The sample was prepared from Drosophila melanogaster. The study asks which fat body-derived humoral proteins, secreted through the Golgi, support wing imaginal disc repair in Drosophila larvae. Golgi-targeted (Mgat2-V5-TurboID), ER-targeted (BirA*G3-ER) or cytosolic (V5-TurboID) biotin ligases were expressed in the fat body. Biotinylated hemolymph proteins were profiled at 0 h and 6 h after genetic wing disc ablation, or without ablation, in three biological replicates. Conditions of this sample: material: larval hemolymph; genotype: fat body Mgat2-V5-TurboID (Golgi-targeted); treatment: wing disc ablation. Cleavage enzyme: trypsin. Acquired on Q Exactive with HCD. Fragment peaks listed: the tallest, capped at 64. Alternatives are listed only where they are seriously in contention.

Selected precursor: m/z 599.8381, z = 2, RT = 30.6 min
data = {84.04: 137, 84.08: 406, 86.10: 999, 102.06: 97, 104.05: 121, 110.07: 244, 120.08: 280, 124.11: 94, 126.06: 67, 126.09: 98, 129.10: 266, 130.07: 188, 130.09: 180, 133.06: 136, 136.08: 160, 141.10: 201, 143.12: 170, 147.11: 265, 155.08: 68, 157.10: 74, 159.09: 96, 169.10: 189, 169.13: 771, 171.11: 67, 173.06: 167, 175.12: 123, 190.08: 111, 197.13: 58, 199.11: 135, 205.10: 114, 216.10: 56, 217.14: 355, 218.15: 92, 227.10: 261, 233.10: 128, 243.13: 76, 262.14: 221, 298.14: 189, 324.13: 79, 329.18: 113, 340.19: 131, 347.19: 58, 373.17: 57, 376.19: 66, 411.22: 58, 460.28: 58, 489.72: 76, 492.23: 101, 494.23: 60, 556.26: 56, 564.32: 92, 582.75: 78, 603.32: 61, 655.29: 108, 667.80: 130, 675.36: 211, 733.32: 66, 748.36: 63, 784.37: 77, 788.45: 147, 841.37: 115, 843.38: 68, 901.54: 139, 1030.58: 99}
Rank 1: APELLSQIEAK
Reliability: near certain, 99%
Modifications: none
Formula: C53H91N13O18
Mass error: +1.0 ppm
Bonds covered: 9 of 10
Protein match: LD34147p (Dmel\CG5080, Q7K3E2)
Residues: 204-214
Observed mass: 1197.662 Da
Matched peaks: 86.10 immonium L/I | 84.08 immonium K-NH3 | 129.10 y1-H2O | 147.11 y1 | 675.36 y6 | 141.10 a2 | 298.14 b3 | 169.10 b2 | 130.09 y1-NH3 | 788.45 y7 | 901.54 y8 | 84.04 immonium E-H2O | 340.19 int PEL | 329.18 y3-H2O | 1030.58 y9 | 102.06 immonium E | 564.32 y10++ | 218.15 y2 | 411.22 b4 | 347.19 y3 | 460.28 y4